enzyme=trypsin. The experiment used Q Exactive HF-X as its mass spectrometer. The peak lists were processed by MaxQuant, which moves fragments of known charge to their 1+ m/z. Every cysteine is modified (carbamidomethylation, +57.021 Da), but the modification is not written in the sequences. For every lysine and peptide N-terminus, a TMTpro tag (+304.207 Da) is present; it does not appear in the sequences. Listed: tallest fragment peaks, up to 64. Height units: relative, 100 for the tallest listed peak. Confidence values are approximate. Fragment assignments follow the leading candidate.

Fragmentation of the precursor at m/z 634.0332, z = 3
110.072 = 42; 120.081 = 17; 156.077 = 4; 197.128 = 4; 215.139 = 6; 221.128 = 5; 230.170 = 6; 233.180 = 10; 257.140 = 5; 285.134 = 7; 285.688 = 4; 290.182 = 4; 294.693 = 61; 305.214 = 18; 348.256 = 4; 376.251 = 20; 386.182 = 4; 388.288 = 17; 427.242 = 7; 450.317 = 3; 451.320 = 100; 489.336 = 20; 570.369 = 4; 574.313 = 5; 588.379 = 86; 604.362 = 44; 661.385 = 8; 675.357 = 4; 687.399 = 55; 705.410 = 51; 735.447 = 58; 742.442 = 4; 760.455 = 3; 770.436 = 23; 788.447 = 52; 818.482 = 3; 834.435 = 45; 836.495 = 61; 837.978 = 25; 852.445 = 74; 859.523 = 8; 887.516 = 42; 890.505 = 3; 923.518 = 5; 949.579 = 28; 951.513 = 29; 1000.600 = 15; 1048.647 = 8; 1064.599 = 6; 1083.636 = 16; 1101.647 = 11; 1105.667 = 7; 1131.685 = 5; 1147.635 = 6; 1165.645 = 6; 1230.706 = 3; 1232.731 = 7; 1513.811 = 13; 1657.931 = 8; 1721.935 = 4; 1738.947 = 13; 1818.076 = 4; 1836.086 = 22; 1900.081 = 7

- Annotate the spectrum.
  y1 +K (451.320), y2 +H (588.379), y2^2+ (294.693), y3 +F (735.447), y4 +T (836.495), y5 +L (949.579), y6 +V (1048.647), b1 +A (376.251), b2 +L (489.336), b3 +D (604.362), b4 +T (705.410), b5 +M[+15.9949] (852.445), b6 +V (951.513), b7 +L (1064.599), b8 +T (1165.645), y2-H2O (570.369), y4-H2O (818.482), y7-CH4SO (1131.685), y8-CH4SO (1232.731), b4-H2O (687.399), b5-CH4SO (788.447), b5-H2O (834.435), b6-CH4SO (887.516), b7-CH4SO (1000.600), b8-CH4SO (1101.647), b8-H2O (1147.635), a1 (348.256), a6 (923.518), prec (1900.081), internal LT-H2O (197.128), internal LT (215.139), internal FH-CO (257.140), internal FH (285.134), internal TFH (386.182), imm. H (110.072), imm. F (120.081), intact tag (305.214)

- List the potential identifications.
  ALDTM[+15.9949]VLTFHK
How sure: 99%

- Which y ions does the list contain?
  y1, y2, y3, y4, y5 and y6.

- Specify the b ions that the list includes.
  b1, b2, b3, b4, b5, b6, b7 and b8.